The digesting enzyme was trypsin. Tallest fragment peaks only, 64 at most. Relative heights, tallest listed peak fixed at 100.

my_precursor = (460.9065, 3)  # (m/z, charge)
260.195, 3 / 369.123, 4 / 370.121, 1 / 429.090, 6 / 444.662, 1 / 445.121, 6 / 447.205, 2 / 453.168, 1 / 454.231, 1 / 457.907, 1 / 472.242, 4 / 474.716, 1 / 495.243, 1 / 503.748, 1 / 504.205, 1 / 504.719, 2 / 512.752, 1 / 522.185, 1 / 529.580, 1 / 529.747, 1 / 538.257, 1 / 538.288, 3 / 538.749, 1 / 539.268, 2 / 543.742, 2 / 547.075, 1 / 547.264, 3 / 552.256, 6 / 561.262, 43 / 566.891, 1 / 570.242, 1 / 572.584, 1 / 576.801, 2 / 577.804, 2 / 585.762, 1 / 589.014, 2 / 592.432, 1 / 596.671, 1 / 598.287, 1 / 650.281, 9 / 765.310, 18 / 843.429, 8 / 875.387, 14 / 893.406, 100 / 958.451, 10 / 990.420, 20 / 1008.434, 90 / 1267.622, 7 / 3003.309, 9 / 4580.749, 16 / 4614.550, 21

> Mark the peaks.
260.195 y2
454.231 b4-H2O
472.242 b4
503.748 b8^2
512.752 y8^2
538.288 y4
552.256 b9-H2O^2
561.262 b9^2
576.801 y9^2
843.429 b7
1267.622 y10

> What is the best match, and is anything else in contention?
IDKDKNEYDIK
ID confidence: 99%

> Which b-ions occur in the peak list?
b4, b7, b8 and b9.

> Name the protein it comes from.
Peptidase propeptide and ypeb domain protein (CD630_16220, Q186H8), residues 180 to 190.

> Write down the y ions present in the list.
y2, y4, y8, y9 and y10.